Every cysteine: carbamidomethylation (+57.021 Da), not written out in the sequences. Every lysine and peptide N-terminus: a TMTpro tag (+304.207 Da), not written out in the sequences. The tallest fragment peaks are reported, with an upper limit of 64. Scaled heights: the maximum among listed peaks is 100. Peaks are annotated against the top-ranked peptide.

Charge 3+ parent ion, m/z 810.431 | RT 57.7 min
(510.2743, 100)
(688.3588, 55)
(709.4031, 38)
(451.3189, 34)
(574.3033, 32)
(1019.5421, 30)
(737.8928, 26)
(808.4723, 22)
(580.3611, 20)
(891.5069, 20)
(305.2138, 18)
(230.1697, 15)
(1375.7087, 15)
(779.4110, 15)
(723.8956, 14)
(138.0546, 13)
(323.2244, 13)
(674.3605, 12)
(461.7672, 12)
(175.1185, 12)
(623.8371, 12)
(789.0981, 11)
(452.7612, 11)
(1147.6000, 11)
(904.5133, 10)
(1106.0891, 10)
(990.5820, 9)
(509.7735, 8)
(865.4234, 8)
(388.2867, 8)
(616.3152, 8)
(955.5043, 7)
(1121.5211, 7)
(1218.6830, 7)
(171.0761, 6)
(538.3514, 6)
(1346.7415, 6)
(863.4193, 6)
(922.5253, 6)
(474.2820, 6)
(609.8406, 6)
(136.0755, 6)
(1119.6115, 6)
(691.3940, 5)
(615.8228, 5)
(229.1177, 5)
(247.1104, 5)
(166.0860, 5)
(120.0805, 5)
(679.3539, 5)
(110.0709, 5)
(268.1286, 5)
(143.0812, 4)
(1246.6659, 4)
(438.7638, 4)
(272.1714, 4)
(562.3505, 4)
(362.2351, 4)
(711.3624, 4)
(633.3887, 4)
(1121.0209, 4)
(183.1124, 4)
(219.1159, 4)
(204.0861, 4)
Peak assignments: y1 +K at 451.3189; y2 +E at 580.3611; y3 +E at 709.4031; y4 +V at 808.4723; y5 +M[+15.9949] at 955.5043; b6 at 904.5133; b6²⁺ at 452.7612; b7 +N[+0.9840] at 1019.5421; b7²⁺ at 510.2743; b8 +Q at 1147.6000; b8²⁺ at 574.3033; b9 +V at 1246.6659; b9²⁺ at 623.8371; b10 +E at 1375.7087; b10²⁺ at 688.3588; b11²⁺ +V at 737.8928; y2-H2O at 562.3505; y3-H2O at 691.3940; y5-CH4SO at 891.5069; y6-CH4SO at 990.5820; y8-CH4SO at 1218.6830; y9-CH4SO at 1346.7415; b10-H2O²⁺ at 679.3539; a8 at 1119.6115; p-CH4SO³⁺ at 789.0981; internal VM[+15.9949]-CO at 219.1159; internal VE at 229.1177; internal VM[+15.9949] at 247.1104; cleaved tag at 305.2138
Proposed peptide: RGSIGEN[+0.9840]QVEVM[+15.9949]VEEK
Assignment confidence: 0.98
Runners-up: -
Modifications: deamidation on N7 and oxidation on M12 | Molecular formula: C90[13C]14H175N23[15N]4O36S | Protein's organism: Homo sapiens | Residues the ladder does not order: R1-E6

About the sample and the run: Species: Homo sapiens. Protease for the digest: trypsin. Instrument: Orbitrap Exploris 480 (fragmentation by HCD).